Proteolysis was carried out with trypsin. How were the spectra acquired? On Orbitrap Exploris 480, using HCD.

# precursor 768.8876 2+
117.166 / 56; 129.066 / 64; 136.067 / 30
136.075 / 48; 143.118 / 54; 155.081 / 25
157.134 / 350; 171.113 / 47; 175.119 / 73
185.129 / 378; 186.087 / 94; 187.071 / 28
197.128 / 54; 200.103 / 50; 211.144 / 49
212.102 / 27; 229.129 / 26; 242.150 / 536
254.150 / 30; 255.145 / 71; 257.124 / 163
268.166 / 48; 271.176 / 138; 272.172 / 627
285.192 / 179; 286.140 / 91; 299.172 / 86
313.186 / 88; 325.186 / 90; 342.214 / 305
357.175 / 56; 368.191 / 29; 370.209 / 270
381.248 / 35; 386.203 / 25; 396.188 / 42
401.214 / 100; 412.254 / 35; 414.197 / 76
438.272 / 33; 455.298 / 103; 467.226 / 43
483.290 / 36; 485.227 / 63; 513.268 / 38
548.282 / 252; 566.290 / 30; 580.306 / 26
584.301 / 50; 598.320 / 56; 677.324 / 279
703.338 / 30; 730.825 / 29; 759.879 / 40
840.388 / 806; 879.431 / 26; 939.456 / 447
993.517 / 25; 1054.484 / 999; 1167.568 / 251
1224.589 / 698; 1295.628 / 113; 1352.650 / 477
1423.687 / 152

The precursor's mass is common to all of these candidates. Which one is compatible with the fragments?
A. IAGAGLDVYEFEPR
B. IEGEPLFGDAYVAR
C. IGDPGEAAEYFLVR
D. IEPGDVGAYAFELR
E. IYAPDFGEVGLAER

Option A: IAGAGLDVYEFEPR. For the b and y ions, the match counts are 19 for A, 2 for B, 5 for C, 3 for D and 2 for E.

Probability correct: 99%
Peak assignments:
- 1054.484: y8
- 840.388: y6
- 1224.589: y10
- 272.172: y2
- 242.150: b3
- 1352.650: y12
- 939.456: y7
- 185.129: b2
- 157.134: a2
- 342.214: a5
- 677.324: y5
- 370.209: b5
- 548.282: y4
- 1167.568: y9
- 285.192: a4
- 257.124: int. AGAG
- 1423.687: y13
- 1295.628: y11
- 455.298: a6
- 401.214: y3
- 186.087: int. GAG
- 286.140: int. GLD
- 313.186: b4
- 299.172: int. GAGL
- 175.119: y1
- 255.145: y2-NH3
- 129.066: int. AG
- 598.320: b7
- 357.175: int. AGLD
- 143.118: int. GL-CO
- 200.103: int. AGA
- 136.075: immonium Y
- 171.113: int. GL
- 759.879: prec-H2O²⁺
- 483.290: b6
- 703.338: y13-H2O²⁺
- 580.306: b7-H2O